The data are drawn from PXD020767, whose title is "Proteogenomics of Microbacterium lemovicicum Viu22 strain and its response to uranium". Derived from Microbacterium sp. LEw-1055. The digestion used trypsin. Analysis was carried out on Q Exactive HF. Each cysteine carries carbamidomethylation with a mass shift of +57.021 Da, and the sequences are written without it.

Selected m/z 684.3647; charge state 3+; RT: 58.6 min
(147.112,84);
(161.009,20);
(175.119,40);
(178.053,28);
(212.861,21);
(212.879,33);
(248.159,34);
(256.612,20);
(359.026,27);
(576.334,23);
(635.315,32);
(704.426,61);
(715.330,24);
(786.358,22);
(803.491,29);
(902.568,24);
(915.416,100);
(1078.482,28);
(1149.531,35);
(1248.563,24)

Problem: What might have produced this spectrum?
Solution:
#1 SDIRQDAEYAVVKNTLTK (confidence 99%)

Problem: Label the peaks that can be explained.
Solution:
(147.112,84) y1;
(161.009,20) unassigned;
(175.119,40) unassigned;
(178.053,28) unassigned;
(212.861,21) unassigned;
(212.879,33) unassigned;
(248.159,34) y2;
(256.612,20) unassigned;
(359.026,27) unassigned;
(576.334,23) y5;
(635.315,32) unassigned;
(704.426,61) y6;
(715.330,24) b6;
(786.358,22) unassigned;
(803.491,29) y7;
(902.568,24) y8;
(915.416,100) b8;
(1078.482,28) b9;
(1149.531,35) b10;
(1248.563,24) b11

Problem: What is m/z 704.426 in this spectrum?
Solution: Ion y6 is the peak at m/z 704.426: the last 6 residues (KNTLTK), charge 1+.